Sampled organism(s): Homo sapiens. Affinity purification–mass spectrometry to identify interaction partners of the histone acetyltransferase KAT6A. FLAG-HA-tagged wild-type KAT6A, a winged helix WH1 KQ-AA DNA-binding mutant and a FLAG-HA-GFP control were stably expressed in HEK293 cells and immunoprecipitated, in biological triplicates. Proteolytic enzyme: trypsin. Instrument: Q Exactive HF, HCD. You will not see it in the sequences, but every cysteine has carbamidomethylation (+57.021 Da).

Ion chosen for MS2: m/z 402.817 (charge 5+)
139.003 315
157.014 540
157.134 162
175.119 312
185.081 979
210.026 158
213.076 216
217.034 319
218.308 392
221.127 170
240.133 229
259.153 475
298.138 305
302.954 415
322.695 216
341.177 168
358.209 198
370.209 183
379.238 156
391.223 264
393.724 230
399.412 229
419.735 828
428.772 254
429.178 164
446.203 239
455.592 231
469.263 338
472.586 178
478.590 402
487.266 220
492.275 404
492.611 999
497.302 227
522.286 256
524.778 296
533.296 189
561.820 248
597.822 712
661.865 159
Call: KADMLEKEQVGHIRAER
Certainty: 0.99
Modifications: none
Molecular formula: C84H144N28O27S
Theoretical neutral mass: 2009.0476 Da
Matched intensity: 35%
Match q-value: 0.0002
Organism: Homo sapiens
Precursor neutral mass: 2009.049 Da
Stretches of unproven order: K1-M4, L5-E6, I13-E16
Matched peaks:
  419.74 y7(2+)
  597.82 y10(2+)
  469.26 y8(2+)
  175.12 y1
  298.14 b3-NH3
  524.78 y9-NH3(2+)
  391.22 y6(2+)
  522.29 y13(3+)
  446.20 b4
  399.41 parent-NH3(5+)
  322.70 y5(2+)
  533.30 y9(2+)
  429.18 b4-NH3
  661.87 y11(2+)